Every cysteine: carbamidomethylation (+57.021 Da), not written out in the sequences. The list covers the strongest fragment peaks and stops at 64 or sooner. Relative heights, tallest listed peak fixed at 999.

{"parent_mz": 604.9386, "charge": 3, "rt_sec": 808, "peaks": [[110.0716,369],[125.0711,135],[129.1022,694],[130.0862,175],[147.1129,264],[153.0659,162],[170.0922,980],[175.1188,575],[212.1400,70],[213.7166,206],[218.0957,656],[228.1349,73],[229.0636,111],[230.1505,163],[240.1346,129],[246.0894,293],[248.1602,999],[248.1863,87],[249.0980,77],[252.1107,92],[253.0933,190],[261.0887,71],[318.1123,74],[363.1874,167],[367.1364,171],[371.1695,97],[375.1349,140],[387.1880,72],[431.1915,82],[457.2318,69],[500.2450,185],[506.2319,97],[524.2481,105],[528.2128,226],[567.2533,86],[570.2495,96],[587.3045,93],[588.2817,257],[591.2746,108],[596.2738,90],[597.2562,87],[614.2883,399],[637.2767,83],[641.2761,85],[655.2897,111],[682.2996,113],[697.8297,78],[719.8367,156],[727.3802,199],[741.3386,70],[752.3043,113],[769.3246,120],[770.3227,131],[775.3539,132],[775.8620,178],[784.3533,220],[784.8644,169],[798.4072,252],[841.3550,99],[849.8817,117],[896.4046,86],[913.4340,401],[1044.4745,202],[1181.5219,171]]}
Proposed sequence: NMEKEHMDAINHDTK (confident)
Modifications: none
Molecular formula: C73H117N23O27S2
Theoretical neutral mass: 1811.7931 Da
Precursor mass error: +0.5 ppm
Cleavages seen: 13 of 14
Protein match: Structural maintenance of chromosomes protein 3 (SMC3, Q9UQE7)
Protein's organism: Homo sapiens
Observed mass: 1811.794 Da
Order not shown by the fragments: K4-E5
Interpreted peaks: 248.16 -> y2 | 129.10 -> y1-H2O | 218.10 -> a2 | 913.43 -> y8 | 614.29 -> y5 | 110.07 -> imm. H | 246.09 -> b2 | 147.11 -> y1 | 798.41 -> y7 | 784.35 -> y13++ | 1044.47 -> y9 | 727.38 -> y6 | 253.09 -> int. HD | 500.25 -> y4 | 775.86 -> y13-H2O++ isotope | 130.09 -> y1-NH3 | 367.14 -> int. NHD | 1181.52 -> y10 | 363.19 -> y3 | 230.15 -> y2-H2O | 719.84 -> y12++ | 375.13 -> b3 | 775.35 -> y13-H2O++ | 769.32 -> b6 | 849.88 -> y14++ | 752.30 -> b6-NH3 | 229.06 -> b2-NH3 | 591.27 -> y10++ | 524.25 -> int. EKEH | 841.36 -> y14-NH3++ | 252.11 -> int. NH | 596.27 -> y5-H2O | 597.26 -> y5-NH3 | 896.40 -> y8-NH3 | 431.19 -> int. MDAI | 318.11 -> int. MDA | 228.13 -> int. IN | 387.19 -> int. EKE | 261.09 -> int. ME

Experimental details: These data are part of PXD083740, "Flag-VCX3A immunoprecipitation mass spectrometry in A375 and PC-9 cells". The sample under study is from Homo sapiens. The sample: material: nuclear extract; genotype: doxycycline-inducible 3xFlag-VCX3A; extract: anti-Flag immunoprecipitate. Proteolysis: trypsin. Measured on Q Exactive HF (HCD).